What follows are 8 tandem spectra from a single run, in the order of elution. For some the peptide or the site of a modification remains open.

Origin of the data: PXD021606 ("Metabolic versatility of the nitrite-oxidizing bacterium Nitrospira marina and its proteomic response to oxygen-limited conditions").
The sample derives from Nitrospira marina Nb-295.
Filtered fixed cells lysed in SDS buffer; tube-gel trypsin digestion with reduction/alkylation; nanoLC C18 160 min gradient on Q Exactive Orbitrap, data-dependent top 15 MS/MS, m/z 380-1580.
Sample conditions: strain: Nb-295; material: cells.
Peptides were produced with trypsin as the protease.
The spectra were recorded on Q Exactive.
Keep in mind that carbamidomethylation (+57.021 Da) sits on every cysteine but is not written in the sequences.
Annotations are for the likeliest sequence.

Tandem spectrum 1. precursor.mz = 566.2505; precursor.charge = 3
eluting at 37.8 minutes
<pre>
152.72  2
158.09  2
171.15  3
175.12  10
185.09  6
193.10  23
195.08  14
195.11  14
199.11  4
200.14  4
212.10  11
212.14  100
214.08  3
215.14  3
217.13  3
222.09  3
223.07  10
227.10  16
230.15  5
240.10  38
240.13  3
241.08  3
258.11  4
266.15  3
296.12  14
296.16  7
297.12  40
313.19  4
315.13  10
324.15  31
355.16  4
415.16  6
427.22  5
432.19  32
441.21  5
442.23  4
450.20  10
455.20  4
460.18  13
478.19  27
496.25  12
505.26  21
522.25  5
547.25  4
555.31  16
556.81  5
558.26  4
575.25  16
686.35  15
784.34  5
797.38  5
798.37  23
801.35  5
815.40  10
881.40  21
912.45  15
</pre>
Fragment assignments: -
Peptide matches: not identified

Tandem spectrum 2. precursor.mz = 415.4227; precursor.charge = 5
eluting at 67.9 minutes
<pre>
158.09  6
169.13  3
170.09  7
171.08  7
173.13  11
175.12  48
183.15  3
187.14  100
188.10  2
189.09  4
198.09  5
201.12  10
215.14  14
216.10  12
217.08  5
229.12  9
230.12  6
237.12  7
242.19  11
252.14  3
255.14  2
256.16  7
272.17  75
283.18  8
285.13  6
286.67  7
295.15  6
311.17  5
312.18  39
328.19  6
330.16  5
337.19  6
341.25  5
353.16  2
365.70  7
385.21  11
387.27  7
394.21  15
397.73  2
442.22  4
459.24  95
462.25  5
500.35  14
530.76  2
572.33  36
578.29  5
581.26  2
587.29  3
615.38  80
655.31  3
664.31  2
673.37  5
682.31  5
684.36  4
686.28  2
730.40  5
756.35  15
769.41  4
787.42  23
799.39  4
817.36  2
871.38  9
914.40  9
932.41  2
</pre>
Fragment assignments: -
Peptide matches: unassigned

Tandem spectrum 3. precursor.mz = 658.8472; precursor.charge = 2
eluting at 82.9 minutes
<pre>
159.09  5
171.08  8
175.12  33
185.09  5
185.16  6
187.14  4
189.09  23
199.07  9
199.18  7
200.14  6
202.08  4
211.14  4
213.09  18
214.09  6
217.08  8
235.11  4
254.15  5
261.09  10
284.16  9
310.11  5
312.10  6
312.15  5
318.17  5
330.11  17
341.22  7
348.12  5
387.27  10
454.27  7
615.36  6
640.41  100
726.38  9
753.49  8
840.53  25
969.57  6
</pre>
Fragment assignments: y1 +R at 175.12; y3 +VL at 387.27; y6 +PGV at 640.41; y7 +L at 753.49; y8 +S at 840.53; y9 +E at 969.57; b2 +ES at 217.08; b3 +M at 348.12; b2-H2O at 199.07; b3-H2O at 330.11; a2 at 189.09; int LP at 211.14; int PGV at 254.15; int ME at 261.09
Peptide matches:
1. ESMESLPGVVLR [near certain, 99%]
Mods: none | Calculated mass: 1315.6806 Da | Intensity explained: 67% | Bonds covered: 7 of 11

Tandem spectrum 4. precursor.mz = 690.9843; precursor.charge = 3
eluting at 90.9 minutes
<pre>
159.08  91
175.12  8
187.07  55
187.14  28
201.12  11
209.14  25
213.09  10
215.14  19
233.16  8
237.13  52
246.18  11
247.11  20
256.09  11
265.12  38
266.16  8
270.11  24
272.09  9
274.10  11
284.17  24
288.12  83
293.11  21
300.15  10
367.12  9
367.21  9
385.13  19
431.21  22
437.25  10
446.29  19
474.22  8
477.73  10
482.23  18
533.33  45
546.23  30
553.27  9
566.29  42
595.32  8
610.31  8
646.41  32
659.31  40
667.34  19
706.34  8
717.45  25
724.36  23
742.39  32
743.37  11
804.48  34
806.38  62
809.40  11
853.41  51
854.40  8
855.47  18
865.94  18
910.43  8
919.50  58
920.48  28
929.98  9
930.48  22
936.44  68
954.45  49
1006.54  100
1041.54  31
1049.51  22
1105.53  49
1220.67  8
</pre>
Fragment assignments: y2 +HK at 284.17; y3 +M(ox) at 431.21; y4 +D at 546.23; y5 +L at 659.31; y6 +F at 806.38; y9 +GEI at 1105.53; y9^2 at 553.27; b2 +TG at 159.08; b3 +E at 288.12; y2-H2O at 266.16; y3-CH4SO at 367.21; y4-CH4SO at 482.23; y5-CH4SO at 595.32; y6-CH4SO at 742.39; y7-CH4SO at 855.47; y9-CH4SO at 1041.54; b3-H2O at 270.11; int DGT-H2O at 256.09; int DGT at 274.10; int LGE at 300.15
Peptide matches:
1. TGEYEDGTLGEIFLDM(ox)HK [very likely, 90%]
Mods: oxidation on M16 | Calculated mass: 2069.9252 Da | Intensity explained: 35% | Bonds covered: 8 of 17

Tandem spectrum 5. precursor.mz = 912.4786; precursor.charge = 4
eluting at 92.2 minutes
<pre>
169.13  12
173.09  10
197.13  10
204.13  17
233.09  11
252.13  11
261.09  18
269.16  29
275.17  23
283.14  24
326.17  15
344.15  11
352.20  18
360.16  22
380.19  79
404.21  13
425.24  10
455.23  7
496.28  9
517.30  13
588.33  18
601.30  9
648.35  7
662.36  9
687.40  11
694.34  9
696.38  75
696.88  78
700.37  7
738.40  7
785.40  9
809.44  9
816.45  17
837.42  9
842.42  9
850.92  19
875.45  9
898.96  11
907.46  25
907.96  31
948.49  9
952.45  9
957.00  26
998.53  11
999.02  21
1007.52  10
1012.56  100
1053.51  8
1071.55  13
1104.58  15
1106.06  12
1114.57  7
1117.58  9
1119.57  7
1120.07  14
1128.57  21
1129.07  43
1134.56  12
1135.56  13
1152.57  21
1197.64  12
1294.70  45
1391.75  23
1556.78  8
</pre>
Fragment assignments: y2 +GK at 204.13; y3 +A at 275.17; y4 +E at 404.21; y5 +L at 517.30; y6 +A at 588.33; y7 +V at 687.40; y8 +E at 816.45; b5 at 601.30; b6 +V at 700.37; b7 +H at 837.42; b8 +D at 952.45; b9 +T at 1053.51; b10 +V at 1152.57; b15^2 at 850.92; b4-H2O at 455.23; b10-H2O at 1134.56; b15-NH3^2 at 842.42; a7 at 809.44; int PPG at 252.13; int PGQ at 283.14; int TAGN at 344.15; int PPGQ at 380.19; b10-H2O isotope at 1135.56
Peptide matches:
1. ELMVQVHDTVPHTVNVVTAGNPPGQPIEVALEAGK [very likely, 90%]
Mods: none | Calculated mass: 3645.8825 Da | Intensity explained: 30% | Bonds covered: 14 of 34

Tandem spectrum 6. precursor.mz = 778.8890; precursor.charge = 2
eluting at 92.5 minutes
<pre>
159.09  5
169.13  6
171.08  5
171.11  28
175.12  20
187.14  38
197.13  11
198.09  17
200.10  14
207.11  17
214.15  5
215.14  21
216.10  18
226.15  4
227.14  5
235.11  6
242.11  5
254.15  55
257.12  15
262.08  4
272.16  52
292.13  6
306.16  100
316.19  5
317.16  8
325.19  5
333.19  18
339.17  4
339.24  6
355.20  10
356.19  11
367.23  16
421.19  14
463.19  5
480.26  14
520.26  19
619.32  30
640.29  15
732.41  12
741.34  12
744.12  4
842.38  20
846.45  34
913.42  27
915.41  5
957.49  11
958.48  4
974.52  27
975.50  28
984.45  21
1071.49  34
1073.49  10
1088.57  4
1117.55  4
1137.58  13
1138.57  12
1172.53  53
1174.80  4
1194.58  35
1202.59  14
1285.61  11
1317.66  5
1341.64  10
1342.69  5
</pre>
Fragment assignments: -
Peptide matches: no peptide assigned

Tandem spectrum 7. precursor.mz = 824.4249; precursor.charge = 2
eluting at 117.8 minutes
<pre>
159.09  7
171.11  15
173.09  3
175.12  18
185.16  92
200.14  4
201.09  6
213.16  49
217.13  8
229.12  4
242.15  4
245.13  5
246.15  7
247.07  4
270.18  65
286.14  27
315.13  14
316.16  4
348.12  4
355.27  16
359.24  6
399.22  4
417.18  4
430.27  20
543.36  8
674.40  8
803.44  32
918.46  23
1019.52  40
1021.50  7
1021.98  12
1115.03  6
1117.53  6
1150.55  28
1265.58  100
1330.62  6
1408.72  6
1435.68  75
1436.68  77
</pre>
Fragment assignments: y1 +R at 175.12; y2 +A at 246.15; y3 +I at 359.24; y7 at 803.44; y8 +D at 918.46; y9 +T at 1019.52; y10 +M at 1150.55; y11 +D at 1265.58; y13 +GL at 1435.68; b2 +VI at 213.16; b3 +G at 270.18; a2 at 185.16; int IG at 171.11; int LD at 229.12; int DM at 247.07; int GLD at 286.14; int DMT at 348.12; int IGLD at 399.22; int GLDM at 417.18; y13 isotope at 1436.68
Peptide matches:
1. VIGLDMTDAMLEIAR [near certain, 99%]
Mods: none | Calculated mass: 1646.8372 Da | Intensity explained: 82% | Bonds covered: 10 of 14

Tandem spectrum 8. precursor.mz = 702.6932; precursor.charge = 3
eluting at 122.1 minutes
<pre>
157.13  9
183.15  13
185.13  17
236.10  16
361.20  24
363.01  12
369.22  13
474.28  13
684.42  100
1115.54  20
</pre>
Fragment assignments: y2 +WR at 361.20; y3 +I at 474.28; y5 +PI at 684.42; y9 at 1115.54; b2 +IA at 185.13; a2 at 157.13
Peptide matches:
1. IASMSFLLQNSDDPIIWR [very likely, 90%]
Mods: none | Calculated mass: 2105.0616 Da | Intensity explained: 77% | Bonds covered: 5 of 17